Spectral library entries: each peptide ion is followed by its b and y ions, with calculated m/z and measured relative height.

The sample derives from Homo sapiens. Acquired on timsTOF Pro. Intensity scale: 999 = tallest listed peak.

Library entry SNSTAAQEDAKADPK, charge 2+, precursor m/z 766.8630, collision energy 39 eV
- Peak: 202.082 / 638 b2
- Peak: 244.166 / 845 y2
- Peak: 289.114 / 346 b3
- Peak: 359.193 / 300 y3
- Peak: 390.162 / 192 b4
- Peak: 430.230 / 715 y4
- Peak: 461.199 / 577 b5
- Peak: 532.236 / 246 b6
- Peak: 558.325 / 177 y5
- Peak: 629.362 / 907 y6
- Peak: 660.295 / 653 b7
- Peak: 744.389 / 392 y7
- Peak: 789.337 / 184 b8
- Peak: 873.431 / 999 y8
- Peak: 904.364 / 192 b9
- Peak: 1001.490 / 377 y9
- Peak: 1072.527 / 192 y10
- Peak: 1103.496 / 184 b11
- Peak: 1143.564 / 161 y11
- Peak: 1174.533 / 161 b12
- Peak: 1244.612 / 184 y12
- Peak: 1289.560 / 415 b13

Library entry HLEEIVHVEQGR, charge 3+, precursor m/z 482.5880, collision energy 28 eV
- Peak: 232.140 / 284 y2
- Peak: 251.150 / 350 b2
- Peak: 360.199 / 241 y3
- Peak: 361.198 / 374 b6(2+)
- Peak: 363.188 / 488 y6(2+)
- Peak: 380.193 / 109 b3
- Peak: 412.722 / 516 y7(2+)
- Peak: 429.727 / 109 b7(2+)
- Peak: 469.264 / 123 y8(2+)
- Peak: 479.261 / 137 b8(2+)
- Peak: 489.242 / 582 y4
- Peak: 509.235 / 450 b4
- Peak: 533.786 / 161 y9(2+)
- Peak: 543.783 / 445 b9(2+)
- Peak: 588.310 / 999 y5
- Peak: 598.307 / 47 y10(2+)
- Peak: 622.320 / 701 b5
- Peak: 654.849 / 355 y11(2+)
- Peak: 721.388 / 350 b6
- Peak: 725.369 / 450 y6
- Peak: 824.437 / 298 y7
- Peak: 858.447 / 47 b7
- Peak: 937.521 / 47 y8

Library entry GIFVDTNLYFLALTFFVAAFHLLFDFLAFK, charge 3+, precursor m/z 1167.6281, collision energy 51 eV
- Peak: 318.181 / 632 b3
- Peak: 365.218 / 341 y3
- Peak: 417.250 / 670 b4
- Peak: 532.277 / 278 b5
- Peak: 625.371 / 936 y5
- Peak: 633.324 / 746 b6
- Peak: 860.451 / 999 b8
- Peak: 887.466 / 847 y7
- Peak: 1017.548 / 303 y17(2+)
- Peak: 1074.090 / 253 y18(2+)
- Peak: 1109.609 / 582 y19(2+)
- Peak: 1113.634 / 278 y9
- Peak: 1166.151 / 645 y20(2+)
- Peak: 1239.685 / 645 y21(2+)
- Peak: 1434.780 / 278 y24(2+)

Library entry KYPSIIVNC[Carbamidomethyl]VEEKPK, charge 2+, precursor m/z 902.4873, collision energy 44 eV
- Peak: 244.166 / 777 y2
- Peak: 292.166 / 682 b2
- Peak: 372.261 / 729 y3
- Peak: 476.250 / 999 b4
- Peak: 501.303 / 967 y4
- Peak: 589.334 / 666 b5
- Peak: 630.346 / 476 y5
- Peak: 801.487 / 698 b7
- Peak: 889.445 / 365 y7
- Peak: 1003.488 / 159 y8
- Peak: 1102.556 / 349 y9
- Peak: 1215.640 / 159 y10
- Peak: 1303.672 / 460 b11

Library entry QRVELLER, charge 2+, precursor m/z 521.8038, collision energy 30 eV
- Peak: 285.167 / 897 b2
- Peak: 304.162 / 601 y2
- Peak: 384.235 / 318 b3
- Peak: 417.246 / 931 y3
- Peak: 513.278 / 851 b4
- Peak: 530.330 / 636 y4
- Peak: 626.362 / 295 b5
- Peak: 659.372 / 999 y5
- Peak: 739.446 / 465 b6
- Peak: 758.441 / 965 y6
- Peak: 868.489 / 477 b7

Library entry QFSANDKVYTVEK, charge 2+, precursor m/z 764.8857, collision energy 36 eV
- Peak: 276.134 / 999 b2
- Peak: 276.155 / 285 y2
- Peak: 363.166 / 133 b3
- Peak: 375.224 / 805 y3
- Peak: 434.203 / 133 b4
- Peak: 476.271 / 489 y4
- Peak: 639.335 / 102 y5
- Peak: 663.273 / 122 b6
- Peak: 738.403 / 235 y6
- Peak: 791.368 / 479 b7
- Peak: 866.498 / 336 y7
- Peak: 890.437 / 265 b8
- Peak: 981.525 / 102 y8
- Peak: 1053.500 / 235 b9
- Peak: 1095.568 / 683 y9
- Peak: 1154.548 / 214 b10
- Peak: 1166.605 / 102 y10
- Peak: 1253.616 / 316 b11
- Peak: 1253.637 / 112 y11
- Peak: 1400.706 / 622 y12

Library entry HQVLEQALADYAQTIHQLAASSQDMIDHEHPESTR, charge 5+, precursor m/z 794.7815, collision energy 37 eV
- Peak: 266.125 / 264 b2
- Peak: 304.164 / 157 b5(2+)
- Peak: 363.199 / 170 y3
- Peak: 365.193 / 291 b3
- Peak: 368.193 / 220 b6(2+)
- Peak: 403.711 / 712 b7(2+)
- Peak: 460.253 / 251 b8(2+)
- Peak: 478.277 / 385 b4
- Peak: 496.731 / 376 y8(2+)
- Peak: 553.285 / 426 b10(2+)
- Peak: 554.244 / 179 y9(2+)
- Peak: 589.294 / 269 y5
- Peak: 607.320 / 435 b5
- Peak: 610.786 / 179 y10(2+)
- Peak: 670.336 / 107 b12(2+)
- Peak: 676.307 / 340 y11(2+)
- Peak: 726.353 / 54 y6
- Peak: 733.820 / 134 y12(2+)
- Peak: 735.378 / 435 b6
- Peak: 797.849 / 251 y13(2+)
- Peak: 806.416 / 999 b7
- Peak: 841.365 / 188 y14(2+)
- Peak: 855.396 / 45 y7
- Peak: 884.881 / 296 y15(2+)
- Peak: 909.960 / 49 b16(2+)
- Peak: 919.500 / 278 b8
- Peak: 920.400 / 99 y16(2+)
- Peak: 955.919 / 121 y17(2+)
- Peak: 973.990 / 157 b17(2+)
- Peak: 990.537 / 103 b9
- Peak: 992.454 / 139 y8
- Peak: 1012.461 / 331 y18(2+)
- Peak: 1066.050 / 103 b19(2+)
- Peak: 1076.490 / 322 y19(2+)
- Peak: 1105.564 / 49 b10
- Peak: 1107.481 / 112 y9
- Peak: 1145.019 / 202 y20(2+)
- Peak: 1201.561 / 255 y21(2+)
- Peak: 1220.565 / 45 y10
- Peak: 1252.085 / 116 y22(2+)
- Peak: 1268.627 / 112 b11
- Peak: 1351.606 / 99 y11
- Peak: 1490.678 / 45 y26(2+)

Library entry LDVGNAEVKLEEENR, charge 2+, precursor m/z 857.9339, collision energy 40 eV
- Peak: 289.162 / 729 y2
- Peak: 328.187 / 649 b3
- Peak: 385.208 / 100 b4
- Peak: 418.204 / 270 y3
- Peak: 499.251 / 360 b5
- Peak: 547.247 / 999 y4
- Peak: 570.288 / 649 b6
- Peak: 676.290 / 729 y5
- Peak: 699.331 / 450 b7
- Peak: 789.374 / 749 y6
- Peak: 798.399 / 400 b8
- Peak: 917.469 / 380 y7
- Peak: 926.494 / 110 b9
- Peak: 1016.537 / 230 y8
- Peak: 1039.578 / 270 b10
- Peak: 1145.580 / 100 y9
- Peak: 1216.617 / 100 y10
- Peak: 1297.663 / 240 b12
- Peak: 1330.660 / 260 y11
- Peak: 1601.777 / 130 y14

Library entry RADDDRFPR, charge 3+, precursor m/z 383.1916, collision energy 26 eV
- Peak: 272.172 / 624 y2
- Peak: 288.174 / 280 y4(2+)
- Peak: 343.172 / 434 b3
- Peak: 345.688 / 898 y5(2+)
- Peak: 365.167 / 999 b6(2+)
- Peak: 403.201 / 446 y6(2+)
- Peak: 419.240 / 672 y3
- Peak: 438.702 / 333 b7(2+)
- Peak: 458.199 / 725 b4
- Peak: 460.715 / 375 y7(2+)
- Peak: 496.233 / 256 y8(2+)
- Peak: 573.226 / 244 b5

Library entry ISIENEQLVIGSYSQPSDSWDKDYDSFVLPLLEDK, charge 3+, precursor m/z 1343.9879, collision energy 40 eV
- Peak: 391.182 / 228 y3
- Peak: 443.250 / 109 b4
- Peak: 504.266 / 348 y4
- Peak: 557.293 / 956 b5
- Peak: 617.350 / 532 y5
- Peak: 686.336 / 250 b6
- Peak: 714.403 / 999 y6
- Peak: 827.487 / 510 y7
- Peak: 841.438 / 109 y14(2+)
- Peak: 927.478 / 261 b8
- Peak: 1026.547 / 337 b9
- Peak: 1035.507 / 532 y17(2+)
- Peak: 1093.020 / 304 y18(2+)
- Peak: 1139.631 / 130 b10
- Peak: 1185.063 / 380 y20(2+)
- Peak: 1283.684 / 402 b12
- Peak: 1417.656 / 543 y24(2+)
- Peak: 1446.167 / 119 y25(2+)
- Peak: 1502.709 / 130 y26(2+)
- Peak: 1658.780 / 402 b29(2+)

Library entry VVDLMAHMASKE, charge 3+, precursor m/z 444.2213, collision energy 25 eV
- Peak: 276.155 / 383 y2
- Peak: 314.171 / 635 b3
- Peak: 351.666 / 663 y6(2+)
- Peak: 363.187 / 672 y3
- Peak: 387.184 / 205 y7(2+)
- Peak: 434.225 / 934 y4
- Peak: 452.704 / 401 y8(2+)
- Peak: 509.246 / 243 y9(2+)
- Peak: 558.296 / 318 b5
- Peak: 565.265 / 401 y5
- Peak: 566.760 / 765 y10(2+)
- Peak: 616.294 / 999 y11(2+)
- Peak: 702.324 / 458 y6
- Peak: 773.361 / 943 y7
- Peak: 904.402 / 93 y8
- Peak: 1017.486 / 430 y9
- Peak: 1132.513 / 243 y10